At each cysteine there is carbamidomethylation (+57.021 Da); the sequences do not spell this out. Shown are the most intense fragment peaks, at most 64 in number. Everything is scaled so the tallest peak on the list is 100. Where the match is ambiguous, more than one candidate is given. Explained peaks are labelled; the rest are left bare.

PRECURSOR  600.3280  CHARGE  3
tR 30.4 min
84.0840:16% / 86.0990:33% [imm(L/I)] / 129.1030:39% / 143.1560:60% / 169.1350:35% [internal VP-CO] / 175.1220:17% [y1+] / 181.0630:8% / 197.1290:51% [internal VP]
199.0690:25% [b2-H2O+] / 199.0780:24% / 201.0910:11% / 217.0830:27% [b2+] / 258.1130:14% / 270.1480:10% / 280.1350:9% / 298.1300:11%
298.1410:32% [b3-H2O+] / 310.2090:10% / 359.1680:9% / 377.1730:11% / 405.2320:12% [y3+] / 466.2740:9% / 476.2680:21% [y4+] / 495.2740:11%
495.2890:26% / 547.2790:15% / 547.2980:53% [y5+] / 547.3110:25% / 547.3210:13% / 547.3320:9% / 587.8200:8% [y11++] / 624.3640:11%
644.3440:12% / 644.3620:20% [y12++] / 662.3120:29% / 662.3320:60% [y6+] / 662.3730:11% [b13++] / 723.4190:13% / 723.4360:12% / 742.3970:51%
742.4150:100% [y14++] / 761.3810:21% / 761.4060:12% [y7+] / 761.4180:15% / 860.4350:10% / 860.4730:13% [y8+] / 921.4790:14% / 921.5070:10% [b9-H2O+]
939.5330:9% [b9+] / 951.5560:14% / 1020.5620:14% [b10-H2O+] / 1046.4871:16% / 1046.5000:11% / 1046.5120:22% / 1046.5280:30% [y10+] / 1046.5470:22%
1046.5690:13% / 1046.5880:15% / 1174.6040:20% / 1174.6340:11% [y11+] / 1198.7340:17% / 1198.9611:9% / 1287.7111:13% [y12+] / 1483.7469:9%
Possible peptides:
  ESVPVLKGEVVDAAVMR (confidence 99%)
Elemental formula: C78H135N21O25S
Explained intensity: 47%
Bond coverage: 12 of 16
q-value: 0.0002
Neutral mass: 1797.962 Da

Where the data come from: The sample material stems from Streptomyces globisporus. Experimental condition: material: mycelium; setting: rhizosphere isolate of wild medicinal plants; medium: ISP-4 broth; time: 3 days growth; extract: intracellular proteins, tryptic digest. Proteins were digested with trypsin. The instrument in this experiment was TripleTOF 5600.